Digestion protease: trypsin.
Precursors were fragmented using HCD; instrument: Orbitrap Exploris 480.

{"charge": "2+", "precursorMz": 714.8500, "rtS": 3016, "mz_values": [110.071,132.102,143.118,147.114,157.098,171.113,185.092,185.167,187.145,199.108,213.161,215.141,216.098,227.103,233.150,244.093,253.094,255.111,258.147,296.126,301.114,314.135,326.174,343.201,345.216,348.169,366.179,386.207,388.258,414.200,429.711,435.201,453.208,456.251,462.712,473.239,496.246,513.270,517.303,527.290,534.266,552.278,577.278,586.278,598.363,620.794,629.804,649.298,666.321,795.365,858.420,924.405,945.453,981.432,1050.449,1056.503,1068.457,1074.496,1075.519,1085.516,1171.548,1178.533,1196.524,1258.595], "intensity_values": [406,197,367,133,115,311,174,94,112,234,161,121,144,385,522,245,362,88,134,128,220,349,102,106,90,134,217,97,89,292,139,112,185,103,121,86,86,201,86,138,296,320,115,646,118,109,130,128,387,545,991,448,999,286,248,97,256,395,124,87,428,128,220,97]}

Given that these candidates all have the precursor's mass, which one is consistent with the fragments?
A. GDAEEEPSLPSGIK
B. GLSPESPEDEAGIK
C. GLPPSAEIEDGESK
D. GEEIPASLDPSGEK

Best fit: B
Matches among the b and y ions: 2 for A, 14 for B, 4 for C and 1 for D.

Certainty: 0.99
Explained peaks:
945.45 → y9
858.42 → y8
586.28 → y11^2
1171.55 → y11
1074.50 → y10
143.12 → a2
314.14 → int. SPE
171.11 → b2
429.71 → y8^2
258.15 → b3
147.11 → y1
629.80 → y12^2
296.13 → int. SPE-H2O
577.28 → y11-H2O^2
620.79 → y12-H2O^2
1056.50 → y10-H2O
1258.60 → y12
388.26 → y4
473.24 → y9^2
517.30 → y5